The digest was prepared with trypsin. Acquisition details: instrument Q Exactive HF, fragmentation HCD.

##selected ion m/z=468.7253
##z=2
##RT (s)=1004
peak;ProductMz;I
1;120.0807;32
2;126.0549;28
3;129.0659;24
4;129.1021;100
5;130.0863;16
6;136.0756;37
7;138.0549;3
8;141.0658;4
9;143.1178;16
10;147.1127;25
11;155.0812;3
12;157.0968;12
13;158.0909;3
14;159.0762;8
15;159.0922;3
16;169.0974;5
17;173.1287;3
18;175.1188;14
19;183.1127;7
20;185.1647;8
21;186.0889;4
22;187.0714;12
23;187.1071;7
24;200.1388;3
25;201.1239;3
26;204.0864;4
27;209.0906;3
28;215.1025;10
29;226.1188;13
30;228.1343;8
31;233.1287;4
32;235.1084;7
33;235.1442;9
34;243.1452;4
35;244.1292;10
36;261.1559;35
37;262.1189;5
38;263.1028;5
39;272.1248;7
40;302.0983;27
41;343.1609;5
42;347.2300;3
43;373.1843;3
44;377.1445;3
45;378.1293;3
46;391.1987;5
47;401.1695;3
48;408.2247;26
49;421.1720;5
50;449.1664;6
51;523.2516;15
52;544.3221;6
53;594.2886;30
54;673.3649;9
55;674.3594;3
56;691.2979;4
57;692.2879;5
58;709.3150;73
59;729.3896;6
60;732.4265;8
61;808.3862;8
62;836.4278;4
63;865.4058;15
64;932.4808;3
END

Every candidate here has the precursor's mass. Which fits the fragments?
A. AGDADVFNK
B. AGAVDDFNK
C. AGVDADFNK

It's C: AGVDADFNK.

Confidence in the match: 0.99
Peak annotations: y(1) 147.1127 | y(2) 261.1559 | y(3) 408.2247 | y(4) 523.2516 | y(5) 594.2886 | y(6) 709.3150 | y(7) 808.3862 | y(8) 865.4058 | b(2) 129.0659 | b(3) 228.1343 | b(4) 343.1609 | y(1)-H2O 129.1021 | y(1)-NH3 130.0863 | y(2)-H2O 243.1452 | y(2)-NH3 244.1292 | y(3)-NH3 391.1987 | y(6)-NH3 692.2879 | a(3) 200.1388 | int(GV) 157.0968 | int(DA-CO) 159.0762 | int(DA) 187.0714 | int(VD-CO) 187.1071 | int(VD) 215.1025 | int(DF-CO) 235.1084 | int(FN) 262.1189 | int(DF) 263.1028 | int(GVD) 272.1248 | int(DAD) 302.0983 | int(DFN) 377.1445 | int(VDAD) 401.1695 | int(DADF) 449.1664 | immonium F 120.0807